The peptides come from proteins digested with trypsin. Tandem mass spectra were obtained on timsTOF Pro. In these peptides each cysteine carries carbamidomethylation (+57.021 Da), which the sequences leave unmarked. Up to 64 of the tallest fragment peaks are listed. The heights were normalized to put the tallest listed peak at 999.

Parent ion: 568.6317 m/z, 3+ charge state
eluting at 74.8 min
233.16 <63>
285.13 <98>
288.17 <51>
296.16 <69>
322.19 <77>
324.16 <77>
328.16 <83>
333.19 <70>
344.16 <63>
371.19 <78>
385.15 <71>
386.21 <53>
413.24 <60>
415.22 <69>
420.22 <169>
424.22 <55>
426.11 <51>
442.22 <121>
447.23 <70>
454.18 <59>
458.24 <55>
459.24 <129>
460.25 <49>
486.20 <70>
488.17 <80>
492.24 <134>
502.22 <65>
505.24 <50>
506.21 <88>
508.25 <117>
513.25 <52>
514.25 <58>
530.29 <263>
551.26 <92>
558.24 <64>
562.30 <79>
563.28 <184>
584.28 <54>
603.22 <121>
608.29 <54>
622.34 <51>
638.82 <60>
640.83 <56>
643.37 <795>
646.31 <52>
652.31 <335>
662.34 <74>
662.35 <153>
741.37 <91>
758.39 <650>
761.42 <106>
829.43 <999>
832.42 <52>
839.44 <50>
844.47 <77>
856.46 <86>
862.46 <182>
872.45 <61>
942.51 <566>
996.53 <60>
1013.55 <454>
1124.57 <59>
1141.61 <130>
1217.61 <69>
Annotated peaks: 322.19: y2 | 459.24: y3 | 530.29: y4 | 643.37: y5 | 758.39: y6 | 829.43: y7 | 415.22: y7++ | 942.51: y8 | 1013.55: y9 | 1141.61: y10 | 563.28: b5 | 442.22: y3-NH3 | 513.25: y4-NH3 | 741.37: y6-NH3 | 371.19: y6-NH3++ | 996.53: y9-NH3 | 1124.57: y10-NH3 | 562.30: y10-H2O++ | 233.16: a2 | 285.13: internal HF | 328.16: internal QQA | 344.16: internal SQQ | 413.24: internal LADL
Interpretation: FLSSQQALADLAHFR, 0.99
Modified residues: none
Chemical formula: C77H118N22O22
Precursor mass error: -3.4 ppm
Intensity explained: 60%
Observed mass: 1702.873 Da
Order not fixed by the main ion series: F1-Q5, F14-R15